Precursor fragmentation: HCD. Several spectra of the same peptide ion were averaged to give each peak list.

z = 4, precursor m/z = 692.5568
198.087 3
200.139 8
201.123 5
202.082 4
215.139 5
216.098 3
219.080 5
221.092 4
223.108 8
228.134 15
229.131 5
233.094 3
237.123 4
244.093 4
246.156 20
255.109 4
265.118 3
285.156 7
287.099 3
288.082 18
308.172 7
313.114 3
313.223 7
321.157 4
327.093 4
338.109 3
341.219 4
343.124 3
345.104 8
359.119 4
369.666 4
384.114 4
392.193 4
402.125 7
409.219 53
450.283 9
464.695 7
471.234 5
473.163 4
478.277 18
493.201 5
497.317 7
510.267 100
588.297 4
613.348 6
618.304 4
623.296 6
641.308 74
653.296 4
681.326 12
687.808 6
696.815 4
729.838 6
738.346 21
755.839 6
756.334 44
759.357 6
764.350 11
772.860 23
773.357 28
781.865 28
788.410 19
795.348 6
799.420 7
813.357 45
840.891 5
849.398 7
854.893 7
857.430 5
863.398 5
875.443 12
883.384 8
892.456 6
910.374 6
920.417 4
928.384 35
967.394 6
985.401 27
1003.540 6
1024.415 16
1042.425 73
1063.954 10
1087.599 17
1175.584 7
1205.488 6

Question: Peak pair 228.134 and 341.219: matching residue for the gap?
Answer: Spacing 113.085 -> leucine or isoleucine (L/I), residue mass 113.084.

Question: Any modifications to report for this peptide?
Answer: Yes, this peptide carries deamidation on N11 and deamidation on N19.

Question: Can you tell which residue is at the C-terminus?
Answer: Arginine, written R.

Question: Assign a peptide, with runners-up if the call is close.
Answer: AVGLHYFSKGN(deam)GENSYGGN(deam)GDMTYAR 99%

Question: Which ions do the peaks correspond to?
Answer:
246.156 → y(2)
409.219 → y(3)
510.267 → y(4)
641.308 → y(5)
321.157 → y(5)++
756.334 → y(6)
813.357 → y(7)
928.384 → y(8)
464.695 → y(8)++
985.401 → y(9)
493.201 → y(9)++
1042.425 → y(10)
1205.488 → y(11)
228.134 → b(3)
341.219 → b(4)
478.277 → b(5)
788.410 → b(7)
875.443 → b(8)
1003.540 → b(9)
1175.584 → b(11)
588.297 → b(11)++
681.326 → b(13)++
738.346 → b(14)++
781.865 → b(15)++
863.398 → b(16)++
920.417 → b(18)++
1063.954 → b(21)++
229.131 → y(2)-NH3
392.193 → y(3)-NH3
623.296 → y(5)-H2O
369.666 → y(6)-H2O++
795.348 → y(7)-H2O
910.374 → y(8)-H2O
967.394 → y(9)-H2O
1024.415 → y(10)-H2O
857.430 → b(8)-H2O
729.838 → b(14)-NH3++
772.860 → b(15)-H2O++
773.357 → b(15)-NH3++
200.139 → a(3)
313.223 → a(4)
450.283 → a(5)
202.082 → int. NS
216.098 → int. EN-CO
221.092 → int. YG
233.094 → int. MT
237.123 → int. TY-CO
244.093 → int. EN
265.118 → int. TY
287.099 → int. GGN(deam)G
288.082 → int. N(deam)GD
308.172 → int. GLH
345.104 → int. GN(deam)GD
359.119 → int. GN(deam)GE
471.234 → int. GLHY

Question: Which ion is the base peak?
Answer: The identity of the m/z 510.267 peak is y(4): the last 4 residues (TYAR), charge 1+.

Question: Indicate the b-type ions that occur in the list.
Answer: b3, b4, b5, b7, b8, b9, b11, b13, b14, b15, b16, b18 and b21.